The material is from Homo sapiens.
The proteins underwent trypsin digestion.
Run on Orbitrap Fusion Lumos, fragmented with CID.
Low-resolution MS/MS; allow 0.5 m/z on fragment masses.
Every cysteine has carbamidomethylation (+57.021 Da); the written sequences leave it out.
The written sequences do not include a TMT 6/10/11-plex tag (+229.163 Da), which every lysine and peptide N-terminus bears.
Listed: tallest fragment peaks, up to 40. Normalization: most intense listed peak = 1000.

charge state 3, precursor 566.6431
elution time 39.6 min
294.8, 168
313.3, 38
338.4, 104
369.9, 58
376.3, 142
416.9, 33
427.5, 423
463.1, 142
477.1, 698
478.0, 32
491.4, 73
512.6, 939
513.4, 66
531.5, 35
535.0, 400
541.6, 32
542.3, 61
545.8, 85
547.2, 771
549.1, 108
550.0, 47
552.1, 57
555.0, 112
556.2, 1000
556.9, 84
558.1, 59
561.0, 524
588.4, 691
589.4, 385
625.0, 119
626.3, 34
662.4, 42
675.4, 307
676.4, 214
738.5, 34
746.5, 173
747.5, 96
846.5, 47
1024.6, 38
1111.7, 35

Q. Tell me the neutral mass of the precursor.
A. 1696.907 Da = 3 × (m/z − 1.00728).

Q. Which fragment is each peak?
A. 556.2 b8^2+; 512.6 b7^2+; 477.1 b6^2+; 588.4 y3; 561.0 precursor-H2O^3+; 427.5 b5^2+; 675.4 y4; 746.5 y5; 294.8 y3^2+; 376.3 y1; 338.4 y4^2+; 747.5 y5 iso1; 491.4 y2; 369.9 b4^2+; 313.3 b3^2+; 738.5 b4

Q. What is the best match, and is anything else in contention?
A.
- EEHLDVASPDK (confidence 99%)